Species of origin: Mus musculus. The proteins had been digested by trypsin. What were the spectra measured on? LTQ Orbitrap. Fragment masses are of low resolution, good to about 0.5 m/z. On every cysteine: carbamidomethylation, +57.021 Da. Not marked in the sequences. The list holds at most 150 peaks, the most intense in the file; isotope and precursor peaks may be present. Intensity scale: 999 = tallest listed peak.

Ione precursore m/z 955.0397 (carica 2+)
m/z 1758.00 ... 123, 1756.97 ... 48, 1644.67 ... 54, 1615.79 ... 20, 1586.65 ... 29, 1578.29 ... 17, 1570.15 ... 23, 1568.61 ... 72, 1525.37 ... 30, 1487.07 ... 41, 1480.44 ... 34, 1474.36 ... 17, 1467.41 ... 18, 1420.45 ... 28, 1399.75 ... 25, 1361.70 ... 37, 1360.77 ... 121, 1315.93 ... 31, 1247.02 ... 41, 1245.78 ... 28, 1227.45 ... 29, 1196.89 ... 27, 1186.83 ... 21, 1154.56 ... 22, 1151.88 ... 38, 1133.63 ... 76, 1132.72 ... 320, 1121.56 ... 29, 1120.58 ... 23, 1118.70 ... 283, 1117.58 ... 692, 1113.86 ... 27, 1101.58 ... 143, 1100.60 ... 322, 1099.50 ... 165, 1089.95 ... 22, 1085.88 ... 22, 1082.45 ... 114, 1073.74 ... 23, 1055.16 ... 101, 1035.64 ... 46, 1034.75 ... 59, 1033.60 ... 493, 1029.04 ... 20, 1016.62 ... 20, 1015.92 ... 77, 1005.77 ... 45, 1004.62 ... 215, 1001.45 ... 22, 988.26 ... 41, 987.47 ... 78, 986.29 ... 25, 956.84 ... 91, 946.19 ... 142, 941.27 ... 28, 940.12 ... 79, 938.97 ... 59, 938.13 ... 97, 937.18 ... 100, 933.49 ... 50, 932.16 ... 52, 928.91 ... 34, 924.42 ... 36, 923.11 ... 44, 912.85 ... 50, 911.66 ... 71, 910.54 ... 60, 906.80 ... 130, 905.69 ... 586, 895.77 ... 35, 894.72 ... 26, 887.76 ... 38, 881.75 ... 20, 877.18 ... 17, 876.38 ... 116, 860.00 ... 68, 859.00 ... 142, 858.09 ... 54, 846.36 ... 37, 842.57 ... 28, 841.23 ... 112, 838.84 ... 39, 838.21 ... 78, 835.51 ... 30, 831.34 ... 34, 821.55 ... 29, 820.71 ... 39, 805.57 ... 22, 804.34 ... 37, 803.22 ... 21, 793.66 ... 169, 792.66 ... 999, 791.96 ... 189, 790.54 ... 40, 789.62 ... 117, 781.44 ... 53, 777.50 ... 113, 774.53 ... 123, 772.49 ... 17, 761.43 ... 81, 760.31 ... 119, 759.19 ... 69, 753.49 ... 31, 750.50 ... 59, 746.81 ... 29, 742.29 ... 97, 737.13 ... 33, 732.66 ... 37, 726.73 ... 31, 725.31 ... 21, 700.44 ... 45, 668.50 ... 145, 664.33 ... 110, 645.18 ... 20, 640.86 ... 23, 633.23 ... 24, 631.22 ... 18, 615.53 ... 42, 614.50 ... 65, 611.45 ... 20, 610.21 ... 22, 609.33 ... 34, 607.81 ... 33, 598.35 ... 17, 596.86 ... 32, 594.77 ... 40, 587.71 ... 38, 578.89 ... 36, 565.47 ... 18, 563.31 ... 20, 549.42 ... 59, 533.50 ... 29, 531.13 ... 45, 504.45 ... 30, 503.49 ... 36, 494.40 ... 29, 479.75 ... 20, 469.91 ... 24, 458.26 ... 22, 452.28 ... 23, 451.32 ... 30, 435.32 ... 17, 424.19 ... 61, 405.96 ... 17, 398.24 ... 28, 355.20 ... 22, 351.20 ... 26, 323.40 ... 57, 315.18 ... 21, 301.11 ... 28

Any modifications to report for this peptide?
Yes; a heavy SILAC label on K18.

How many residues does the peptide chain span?
Residue count: 18.

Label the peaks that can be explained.
b3 at 315.18 | y3 at 323.40 | y4 at 424.19 | b5 at 549.42 | b6 at 664.33 | b7-NH3 at 760.31 | y8-H2O at 774.53 | b7 at 777.50 | y8 at 792.66 | y8 isotope at 793.66 | b8 at 876.38 | b8 isotope at 877.18 | y9 at 905.69 | y9 isotope at 906.80 | parent-H2O++ at 946.19 | b9-NH3 at 987.47 | b9 at 1004.62 | b9 isotope at 1005.77 | y10-NH3 at 1016.62 | y10 at 1033.60 | y10 isotope at 1034.75 | b10-H2O at 1099.50 | b10-NH3 at 1100.60 | b10-NH3 isotope at 1101.58 | b10 at 1117.58 | b10 isotope at 1118.70 | y11 at 1132.72 | y11 isotope at 1133.63 | y12 at 1245.78 | y13 at 1360.77 | y13 isotope at 1361.70 | b17 at 1756.97

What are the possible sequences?
1) SNLAYDIVQLPTGLTGIK[Label:13C(6)] | 0.99

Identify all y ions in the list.
y3, y4, y8, y9, y10, y11, y12 and y13.

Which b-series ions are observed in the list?
b3, b5, b6, b7, b8, b9, b10 and b17.

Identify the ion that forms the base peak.
The peak at m/z 792.66 is the ion y8, which here means the last 8 residues (PTGLTGIK), charge 1+.